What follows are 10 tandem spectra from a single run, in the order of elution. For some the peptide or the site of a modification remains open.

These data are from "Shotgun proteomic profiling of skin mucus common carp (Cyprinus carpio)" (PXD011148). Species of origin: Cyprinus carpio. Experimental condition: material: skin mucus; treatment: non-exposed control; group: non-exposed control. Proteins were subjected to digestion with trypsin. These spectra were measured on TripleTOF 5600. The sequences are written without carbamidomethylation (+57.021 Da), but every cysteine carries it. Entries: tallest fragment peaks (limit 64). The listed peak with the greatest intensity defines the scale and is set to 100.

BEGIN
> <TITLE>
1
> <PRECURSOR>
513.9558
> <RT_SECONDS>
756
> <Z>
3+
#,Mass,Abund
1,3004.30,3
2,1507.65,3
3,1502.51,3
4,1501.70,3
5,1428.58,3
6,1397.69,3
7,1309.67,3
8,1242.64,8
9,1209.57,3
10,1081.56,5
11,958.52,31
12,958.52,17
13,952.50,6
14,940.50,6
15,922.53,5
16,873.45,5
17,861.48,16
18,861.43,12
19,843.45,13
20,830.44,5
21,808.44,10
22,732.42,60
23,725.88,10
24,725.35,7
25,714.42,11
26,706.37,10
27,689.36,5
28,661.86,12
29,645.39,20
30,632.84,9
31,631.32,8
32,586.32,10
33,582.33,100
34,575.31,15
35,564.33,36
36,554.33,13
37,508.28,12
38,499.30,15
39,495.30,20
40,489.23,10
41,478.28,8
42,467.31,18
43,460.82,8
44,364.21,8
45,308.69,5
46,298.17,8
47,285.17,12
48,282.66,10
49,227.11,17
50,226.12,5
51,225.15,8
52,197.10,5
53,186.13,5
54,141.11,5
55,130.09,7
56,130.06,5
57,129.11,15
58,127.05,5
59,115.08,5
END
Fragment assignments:
m/z 645.39: y(6)
m/z 732.42: y(7) +S
m/z 861.48: y(8) +E
m/z 958.52: y(9) +P
m/z 285.17: b(2) +QR
m/z 495.30: b(4) +PI
m/z 582.33: b(5) +S
m/z 808.44: b(7) +PE
m/z 952.50: b(9) +SG
m/z 661.86: b(12)++ +EKL
m/z 130.09: y(1)-NH3
m/z 714.42: y(7)-H2O
m/z 843.45: y(8)-H2O
m/z 940.50: y(9)-H2O
m/z 364.21: b(3)-H2O
m/z 478.28: b(4)-NH3
m/z 564.33: b(5)-H2O
m/z 282.66: b(5)-H2O++
m/z 467.31: a(4)
m/z 508.28: parent-NH3+++
Top candidate: QRPISPESGEKLAK
How sure: 99%

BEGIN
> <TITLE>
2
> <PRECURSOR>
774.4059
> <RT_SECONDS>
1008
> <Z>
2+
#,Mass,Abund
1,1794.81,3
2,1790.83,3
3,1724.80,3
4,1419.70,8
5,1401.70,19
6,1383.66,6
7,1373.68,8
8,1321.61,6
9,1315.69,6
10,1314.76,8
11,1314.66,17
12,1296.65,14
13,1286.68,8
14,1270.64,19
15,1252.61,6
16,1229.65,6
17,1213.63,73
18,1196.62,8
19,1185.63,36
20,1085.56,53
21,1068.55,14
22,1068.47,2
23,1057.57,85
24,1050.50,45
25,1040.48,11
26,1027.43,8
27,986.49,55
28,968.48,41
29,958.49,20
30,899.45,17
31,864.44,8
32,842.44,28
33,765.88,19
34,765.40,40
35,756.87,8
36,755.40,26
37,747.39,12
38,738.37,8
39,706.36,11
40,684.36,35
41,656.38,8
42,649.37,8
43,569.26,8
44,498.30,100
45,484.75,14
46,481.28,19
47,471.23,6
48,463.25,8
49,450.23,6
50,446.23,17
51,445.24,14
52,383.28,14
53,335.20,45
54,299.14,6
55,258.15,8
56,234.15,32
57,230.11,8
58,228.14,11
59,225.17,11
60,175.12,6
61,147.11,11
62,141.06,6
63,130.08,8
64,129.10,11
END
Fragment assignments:
m/z 147.11: y(1) +K
m/z 234.15: y(2) +S
m/z 335.20: y(3) +T
m/z 463.25: y(4) +Q
m/z 706.36: y(7) +GSV
m/z 864.44: y(9) +AS
m/z 1050.50: y(11) +GE
m/z 383.28: b(3) +RLL
m/z 498.30: b(4) +D
m/z 684.36: b(6) +GE
m/z 755.40: b(7) +A
m/z 842.44: b(8) +S
m/z 899.45: b(9) +G
m/z 450.23: b(9)++
m/z 986.49: b(10) +S
m/z 1085.56: b(11) +V
m/z 1213.63: b(12) +Q
m/z 1314.66: b(13) +T
m/z 1401.70: b(14) +S
m/z 130.08: y(1)-NH3
m/z 445.24: y(4)-H2O
m/z 446.23: y(4)-NH3
m/z 1373.68: y(14)-H2O
m/z 481.28: b(4)-NH3
m/z 738.37: b(7)-NH3
m/z 968.48: b(10)-H2O
m/z 484.75: b(10)-H2O++
m/z 1068.55: b(11)-NH3
m/z 1296.65: b(13)-H2O
m/z 1383.66: b(14)-H2O
m/z 958.49: a(10)
m/z 1057.57: a(11)
m/z 1286.68: a(13)
m/z 765.40: parent-H2O++
m/z 765.88: parent-NH3++
m/z 228.14: VQ internal
m/z 230.11: QT internal
Top candidate: RLLDGEASGSVQTSK
How sure: 99%

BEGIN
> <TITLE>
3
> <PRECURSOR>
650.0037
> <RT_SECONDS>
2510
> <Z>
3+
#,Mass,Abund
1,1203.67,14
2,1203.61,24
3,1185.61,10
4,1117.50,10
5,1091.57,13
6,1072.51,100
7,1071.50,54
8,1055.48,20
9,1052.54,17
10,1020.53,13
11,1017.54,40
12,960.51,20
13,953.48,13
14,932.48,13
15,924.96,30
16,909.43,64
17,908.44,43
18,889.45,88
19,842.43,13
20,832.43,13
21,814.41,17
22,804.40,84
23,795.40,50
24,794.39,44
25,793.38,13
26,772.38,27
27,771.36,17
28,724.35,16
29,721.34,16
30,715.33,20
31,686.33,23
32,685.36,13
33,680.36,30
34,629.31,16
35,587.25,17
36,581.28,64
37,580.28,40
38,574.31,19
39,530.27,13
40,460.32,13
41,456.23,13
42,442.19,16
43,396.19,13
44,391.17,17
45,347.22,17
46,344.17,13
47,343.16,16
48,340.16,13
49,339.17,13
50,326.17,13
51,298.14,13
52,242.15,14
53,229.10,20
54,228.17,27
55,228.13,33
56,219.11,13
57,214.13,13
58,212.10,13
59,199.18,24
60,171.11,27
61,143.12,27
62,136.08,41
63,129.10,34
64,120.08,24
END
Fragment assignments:
m/z 347.22: y(3) +TVK
m/z 460.32: y(4) +I
m/z 832.43: y(7) +DQE
m/z 960.51: y(8) +K
m/z 1017.54: y(9) +G
m/z 1203.67: y(11) +SV
m/z 804.40: y(15)++
m/z 889.45: y(17)++ +GI
m/z 924.96: y(18)++ +A
m/z 171.11: b(2) +VA
m/z 228.13: b(3) +G
m/z 795.40: y(15)-H2O++
m/z 143.12: a(2)
m/z 242.15: AGI internal
Top candidate: VAGIGDTMSVGKDQEITVK
How sure: 99%

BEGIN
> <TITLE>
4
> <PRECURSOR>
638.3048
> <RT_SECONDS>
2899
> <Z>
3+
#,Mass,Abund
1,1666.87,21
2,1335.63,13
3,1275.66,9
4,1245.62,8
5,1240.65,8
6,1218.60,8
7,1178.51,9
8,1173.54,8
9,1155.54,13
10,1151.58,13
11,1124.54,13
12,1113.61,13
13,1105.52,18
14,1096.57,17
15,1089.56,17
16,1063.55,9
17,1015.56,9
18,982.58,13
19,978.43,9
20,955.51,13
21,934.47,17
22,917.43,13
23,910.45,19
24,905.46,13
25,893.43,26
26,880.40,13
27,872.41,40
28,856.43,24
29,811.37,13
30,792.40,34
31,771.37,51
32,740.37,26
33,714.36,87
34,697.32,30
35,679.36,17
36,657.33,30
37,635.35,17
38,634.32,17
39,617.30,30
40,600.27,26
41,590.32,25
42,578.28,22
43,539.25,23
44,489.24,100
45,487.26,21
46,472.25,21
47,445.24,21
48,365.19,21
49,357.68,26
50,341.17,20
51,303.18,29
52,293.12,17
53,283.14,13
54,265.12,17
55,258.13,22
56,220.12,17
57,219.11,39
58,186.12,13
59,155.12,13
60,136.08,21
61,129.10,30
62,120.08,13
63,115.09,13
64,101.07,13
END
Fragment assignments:
m/z 303.18: y(3) +AGR
m/z 489.24: y(5) +GE
m/z 617.30: y(6) +Q
m/z 714.36: y(7) +P
m/z 357.68: y(7)++
m/z 771.37: y(8) +G
m/z 872.41: y(9) +T
m/z 1173.54: y(12) +PGM[Oxidation]
m/z 740.37: b(8)
m/z 600.27: y(6)-NH3
m/z 697.32: y(7)-NH3
m/z 1155.54: y(12)-H2O
m/z 1124.54: b(12)-H2O
m/z 283.14: GPQ internal
Top candidate: GPLGNIGMPGM[Oxidation]TGPQGEAGR
How sure: 45%
Not ruled out: GPIGNIGMPGM[Oxidation]TGPQGEAGR (prob. 45%)
The sequence fits with Ile and with Leu.

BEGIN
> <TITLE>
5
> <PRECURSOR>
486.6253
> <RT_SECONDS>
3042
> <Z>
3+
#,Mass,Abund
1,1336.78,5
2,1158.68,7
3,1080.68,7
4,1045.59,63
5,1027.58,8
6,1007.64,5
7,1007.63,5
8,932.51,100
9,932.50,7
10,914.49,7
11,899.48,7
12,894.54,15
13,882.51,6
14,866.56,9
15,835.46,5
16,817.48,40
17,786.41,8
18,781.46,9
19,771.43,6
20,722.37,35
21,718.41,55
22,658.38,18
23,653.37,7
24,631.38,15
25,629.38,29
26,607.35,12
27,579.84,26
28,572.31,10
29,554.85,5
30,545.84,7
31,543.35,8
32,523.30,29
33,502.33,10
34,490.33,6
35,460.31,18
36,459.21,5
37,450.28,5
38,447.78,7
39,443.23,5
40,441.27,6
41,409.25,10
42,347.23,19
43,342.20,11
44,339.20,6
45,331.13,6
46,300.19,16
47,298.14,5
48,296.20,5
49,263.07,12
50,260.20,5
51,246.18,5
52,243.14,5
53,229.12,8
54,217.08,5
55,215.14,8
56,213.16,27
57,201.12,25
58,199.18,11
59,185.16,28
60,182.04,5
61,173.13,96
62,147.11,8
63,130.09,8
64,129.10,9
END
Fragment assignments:
m/z 147.11: y(1) +K
m/z 260.20: y(2) +L
m/z 502.33: y(4) +NK
m/z 631.38: y(5) +E
m/z 718.41: y(6) +S
m/z 817.48: y(7) +V
m/z 409.25: y(7)++
m/z 932.51: y(8) +D
m/z 1045.59: y(9) +L
m/z 523.30: y(9)++
m/z 1158.68: y(10) +L
m/z 579.84: y(10)++
m/z 629.38: y(11)++ +V
m/z 201.12: b(2) +SL
m/z 300.19: b(3) +V
m/z 129.10: y(1)-H2O
m/z 130.09: y(1)-NH3
m/z 914.49: y(8)-H2O
m/z 1027.58: y(9)-H2O
m/z 173.13: a(2)
m/z 185.16: LV-CO internal
m/z 213.16: LV internal
m/z 217.08: SE internal
m/z 229.12: LD internal
m/z 243.14: NK internal
m/z 331.13: SEN internal
m/z 342.20: LLD internal
Top candidate: SLVLLDVSENKLK
How sure: 99%

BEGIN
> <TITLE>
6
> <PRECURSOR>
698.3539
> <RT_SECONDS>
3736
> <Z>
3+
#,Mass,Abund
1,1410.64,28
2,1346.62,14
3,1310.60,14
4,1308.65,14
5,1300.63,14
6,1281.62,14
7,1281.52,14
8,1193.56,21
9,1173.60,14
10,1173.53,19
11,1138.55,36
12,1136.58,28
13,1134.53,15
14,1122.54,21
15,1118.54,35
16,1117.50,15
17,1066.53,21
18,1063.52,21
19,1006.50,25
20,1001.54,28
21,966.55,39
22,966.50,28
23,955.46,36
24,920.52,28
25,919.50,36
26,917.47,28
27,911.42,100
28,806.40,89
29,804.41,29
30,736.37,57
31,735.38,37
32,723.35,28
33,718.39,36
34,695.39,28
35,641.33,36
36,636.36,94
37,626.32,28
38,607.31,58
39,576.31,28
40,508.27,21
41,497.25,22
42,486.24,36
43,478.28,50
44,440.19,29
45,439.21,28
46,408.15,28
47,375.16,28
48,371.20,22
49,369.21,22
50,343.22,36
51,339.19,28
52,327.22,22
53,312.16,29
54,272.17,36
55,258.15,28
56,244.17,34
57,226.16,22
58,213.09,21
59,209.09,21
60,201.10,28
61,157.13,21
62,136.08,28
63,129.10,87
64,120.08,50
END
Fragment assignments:
m/z 272.17: y(2) +PR
m/z 636.36: y(5) +HNL
m/z 955.46: y(8) +FGD
m/z 1118.54: y(9) +Y
m/z 1281.62: y(10) +Y
m/z 1410.64: y(11) +E
m/z 120.08: immonium F
m/z 136.08: immonium Y
Top candidate: KVVDQIEYYFGDHNLPR
How sure: 90%

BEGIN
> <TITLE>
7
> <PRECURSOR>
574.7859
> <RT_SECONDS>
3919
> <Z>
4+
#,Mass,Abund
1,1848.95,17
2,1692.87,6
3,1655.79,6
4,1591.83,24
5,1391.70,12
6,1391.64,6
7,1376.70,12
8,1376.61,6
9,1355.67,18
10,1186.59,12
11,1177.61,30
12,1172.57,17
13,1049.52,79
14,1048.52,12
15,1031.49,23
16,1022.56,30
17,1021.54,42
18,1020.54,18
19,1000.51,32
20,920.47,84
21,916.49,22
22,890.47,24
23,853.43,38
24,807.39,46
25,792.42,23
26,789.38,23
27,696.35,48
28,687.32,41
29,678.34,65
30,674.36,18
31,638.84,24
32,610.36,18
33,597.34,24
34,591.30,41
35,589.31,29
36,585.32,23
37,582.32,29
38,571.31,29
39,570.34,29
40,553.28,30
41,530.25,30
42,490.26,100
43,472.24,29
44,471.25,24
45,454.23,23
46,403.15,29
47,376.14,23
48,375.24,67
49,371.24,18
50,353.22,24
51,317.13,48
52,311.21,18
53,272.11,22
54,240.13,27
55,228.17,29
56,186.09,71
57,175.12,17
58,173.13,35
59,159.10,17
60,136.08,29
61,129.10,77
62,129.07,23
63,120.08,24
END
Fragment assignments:
m/z 375.24: y(3) +LSR
m/z 490.26: y(4) +D
m/z 591.30: y(5) +T
m/z 678.34: y(6) +S
m/z 807.39: y(7) +E
m/z 920.47: y(8) +I
m/z 1049.52: y(9) +E
m/z 1177.61: y(10) +K
m/z 589.31: y(10)++
m/z 638.84: y(11)++ +V
m/z 1391.70: y(12) +D
m/z 696.35: y(12)++
m/z 1591.83: y(14) +TV
m/z 1848.95: y(17) +GTV
m/z 186.09: b(2) +GQ
m/z 317.13: b(3) +M
m/z 789.38: y(7)-H2O
m/z 1031.49: y(9)-H2O
m/z 228.17: VK internal
m/z 472.24: DVKE internal
Top candidate: GQMMGTVTVDVKEIESTDLSR
How sure: 99%

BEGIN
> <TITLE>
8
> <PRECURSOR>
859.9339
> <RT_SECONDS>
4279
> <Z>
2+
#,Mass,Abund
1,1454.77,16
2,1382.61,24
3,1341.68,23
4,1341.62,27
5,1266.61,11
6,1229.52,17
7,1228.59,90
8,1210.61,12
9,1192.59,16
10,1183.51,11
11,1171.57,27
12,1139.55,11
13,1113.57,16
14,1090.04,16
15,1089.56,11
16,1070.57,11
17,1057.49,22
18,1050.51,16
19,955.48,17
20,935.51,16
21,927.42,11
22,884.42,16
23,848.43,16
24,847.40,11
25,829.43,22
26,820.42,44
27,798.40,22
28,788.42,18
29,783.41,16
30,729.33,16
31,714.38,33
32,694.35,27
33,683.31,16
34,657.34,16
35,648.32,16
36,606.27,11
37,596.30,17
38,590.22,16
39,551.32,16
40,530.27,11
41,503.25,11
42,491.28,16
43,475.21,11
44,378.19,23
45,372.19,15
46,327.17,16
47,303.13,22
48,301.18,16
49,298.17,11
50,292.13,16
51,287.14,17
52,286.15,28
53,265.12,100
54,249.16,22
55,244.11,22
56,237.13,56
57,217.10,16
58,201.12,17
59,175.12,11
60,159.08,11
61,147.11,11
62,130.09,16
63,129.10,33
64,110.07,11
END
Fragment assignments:
m/z 551.32: y(5)
m/z 714.38: y(6) +Y
m/z 829.43: y(7) +D
m/z 1171.57: y(10) +NDL
m/z 1228.59: y(11) +G
m/z 1341.68: y(12) +I
m/z 1454.77: y(13) +L
m/z 265.12: b(2) +TY
m/z 129.10: y(1)-H2O
m/z 606.27: y(11)-NH3++
m/z 237.13: a(2)
m/z 292.13: YGA internal
Top candidate: TYLIGNDLDYGAIYK
How sure: 90%

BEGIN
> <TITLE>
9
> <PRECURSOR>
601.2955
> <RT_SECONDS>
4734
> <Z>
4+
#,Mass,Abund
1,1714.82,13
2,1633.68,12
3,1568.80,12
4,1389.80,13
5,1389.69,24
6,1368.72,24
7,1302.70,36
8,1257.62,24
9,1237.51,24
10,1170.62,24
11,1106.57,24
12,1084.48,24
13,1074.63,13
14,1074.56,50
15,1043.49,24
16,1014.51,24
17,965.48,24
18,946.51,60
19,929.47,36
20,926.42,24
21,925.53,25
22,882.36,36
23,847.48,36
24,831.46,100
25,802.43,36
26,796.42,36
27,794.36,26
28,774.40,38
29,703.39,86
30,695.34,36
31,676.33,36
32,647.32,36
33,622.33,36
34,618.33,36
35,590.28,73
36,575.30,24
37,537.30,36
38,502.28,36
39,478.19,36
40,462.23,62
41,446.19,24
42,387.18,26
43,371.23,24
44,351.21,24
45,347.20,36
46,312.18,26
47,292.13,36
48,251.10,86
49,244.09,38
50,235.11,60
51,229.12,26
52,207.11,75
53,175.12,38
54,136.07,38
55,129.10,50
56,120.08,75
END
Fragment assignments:
m/z 175.12: y(1) +R
m/z 347.20: y(3) +AT
m/z 462.23: y(4) +D
m/z 590.28: y(5) +Q
m/z 831.46: y(7) +KI
m/z 946.51: y(8) +D
m/z 1074.56: y(9) +Q
m/z 1389.69: y(12) +SDL
m/z 695.34: y(12)++
m/z 802.43: y(14)++ +TI
m/z 929.47: y(8)-NH3
m/z 1170.62: y(10)-NH3
m/z 882.36: b(8)-H2O
m/z 251.10: a(2)
Top candidate: DYSAYQATISDLQDKIQDATR
How sure: 90%

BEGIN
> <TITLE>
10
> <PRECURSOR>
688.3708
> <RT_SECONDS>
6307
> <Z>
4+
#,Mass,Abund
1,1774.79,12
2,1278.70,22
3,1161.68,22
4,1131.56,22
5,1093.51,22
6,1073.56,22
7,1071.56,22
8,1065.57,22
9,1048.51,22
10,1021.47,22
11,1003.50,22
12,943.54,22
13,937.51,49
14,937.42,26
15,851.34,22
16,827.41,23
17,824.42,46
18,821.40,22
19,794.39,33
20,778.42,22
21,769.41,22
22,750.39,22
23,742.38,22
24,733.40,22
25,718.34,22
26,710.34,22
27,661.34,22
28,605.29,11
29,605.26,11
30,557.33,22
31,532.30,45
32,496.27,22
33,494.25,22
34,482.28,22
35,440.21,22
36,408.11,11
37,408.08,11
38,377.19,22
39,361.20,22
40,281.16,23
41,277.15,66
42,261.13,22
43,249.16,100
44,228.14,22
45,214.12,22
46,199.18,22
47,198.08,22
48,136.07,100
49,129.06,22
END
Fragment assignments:
m/z 532.30: y(5)
m/z 661.34: y(6) +E
m/z 824.42: y(7) +Y
m/z 937.51: y(8) +L
m/z 1065.57: y(9) +Q
m/z 277.15: b(2) +YL
m/z 1048.51: y(9)-NH3
m/z 778.42: b(13)-NH3++
m/z 249.16: a(2)
m/z 136.07: immonium Y
Top candidate: YLLVNYVHDVKDILQLYELQSGK
How sure: 90%